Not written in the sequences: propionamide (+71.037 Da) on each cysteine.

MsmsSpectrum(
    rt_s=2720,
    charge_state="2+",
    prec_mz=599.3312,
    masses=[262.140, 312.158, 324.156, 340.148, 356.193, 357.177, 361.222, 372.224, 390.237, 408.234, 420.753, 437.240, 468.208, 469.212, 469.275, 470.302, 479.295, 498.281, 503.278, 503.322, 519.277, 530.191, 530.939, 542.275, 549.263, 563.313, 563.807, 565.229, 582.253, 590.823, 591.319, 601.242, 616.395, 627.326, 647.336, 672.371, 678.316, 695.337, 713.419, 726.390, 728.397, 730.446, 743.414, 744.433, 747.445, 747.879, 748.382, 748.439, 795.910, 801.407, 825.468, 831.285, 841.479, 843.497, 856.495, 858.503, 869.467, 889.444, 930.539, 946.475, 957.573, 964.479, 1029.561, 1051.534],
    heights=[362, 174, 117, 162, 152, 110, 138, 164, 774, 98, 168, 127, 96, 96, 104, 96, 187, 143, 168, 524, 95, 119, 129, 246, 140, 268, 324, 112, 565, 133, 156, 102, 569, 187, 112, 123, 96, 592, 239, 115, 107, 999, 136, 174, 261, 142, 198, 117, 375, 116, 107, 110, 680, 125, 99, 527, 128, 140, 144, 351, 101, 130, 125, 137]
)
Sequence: (-17.03)-QEVQNLIKDK
Estimated probability: 99%
PTMs: cyclisation to pyroglutamate on the N-terminus; Molecular formula: C52H88N14O18; Error: +6.5 ppm; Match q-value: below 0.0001
Peaks accounted for:
* 262.140 = y2
* 390.237 = y3
* 503.322 = y4
* 616.395 = y5
* 730.446 = y6
* 858.503 = y7
* 957.573 = y8
* 479.295 = y8++
* 340.148 = b3
* 468.208 = b4
* 582.253 = b5
* 695.337 = b6
* 1051.534 = b9
* 372.224 = y3-H2O
* 713.419 = y6-NH3
* 841.479 = y7-NH3
* 420.753 = y7-H2O++
* 565.229 = b5-NH3
* 678.316 = b6-NH3
* 312.158 = a3
* 590.823 = precursor-NH3++
* 356.193 = internal QNL
* 357.177 = internal EVQ
* 469.275 = internal QNLI
* 591.319 = precursor-NH3++ isotope
Likely interfering peptide: LPECEADDGCPKPPEIAHGYVEHSVR/5 at m/z 598.88, with y3 361.222, y4 498.281, y6 726.390, y8 946.475

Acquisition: The biological material was derived from Homo sapiens. Digestion was done with trypsin. Instrument used: timsTOF Pro.